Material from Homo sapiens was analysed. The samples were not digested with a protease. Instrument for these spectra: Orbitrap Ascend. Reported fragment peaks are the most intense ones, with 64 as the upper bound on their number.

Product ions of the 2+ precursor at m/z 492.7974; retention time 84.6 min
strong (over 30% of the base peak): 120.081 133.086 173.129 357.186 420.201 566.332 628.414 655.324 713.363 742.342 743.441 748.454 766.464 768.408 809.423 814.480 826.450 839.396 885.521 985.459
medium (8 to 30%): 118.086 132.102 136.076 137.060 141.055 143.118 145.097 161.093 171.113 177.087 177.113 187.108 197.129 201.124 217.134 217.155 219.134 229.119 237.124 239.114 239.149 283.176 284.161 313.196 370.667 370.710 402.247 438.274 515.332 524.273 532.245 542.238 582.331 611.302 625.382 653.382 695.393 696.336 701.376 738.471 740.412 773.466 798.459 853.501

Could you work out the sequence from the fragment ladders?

With m/z 492.7974 and charge 2+, the precursor has a neutral mass of 983.580 Da.

y ions, from the C-terminus, starting at water plus a proton (19.018):
y1 132.102: +113.084 = L/I
y3 402.247: +270.145 = tentatively N + R, order unknown
y4 515.332: +113.085 = L/I
y5 628.414: +113.082 = L/I
y6 743.441: +115.027 = D
y7 814.480: +71.039 = A
y8 885.521: +71.041 = A
Difference between MH+ and the last y ion: 99.07 = V

That gives VAADLL(270.145 Da)L; these steps do not settle the rest. Each L may be isoleucine.

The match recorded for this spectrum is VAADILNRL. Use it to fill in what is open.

270.145 = NR (calculated 270.144)
Peptide mass: 983.576 Da (calculated).

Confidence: very high, 99%
Matched peaks:
132.102  y1
143.118  a2
171.113  b2
402.247  y3
515.332  y4
628.414  y5
743.441  y6
814.480  y7
885.521  y8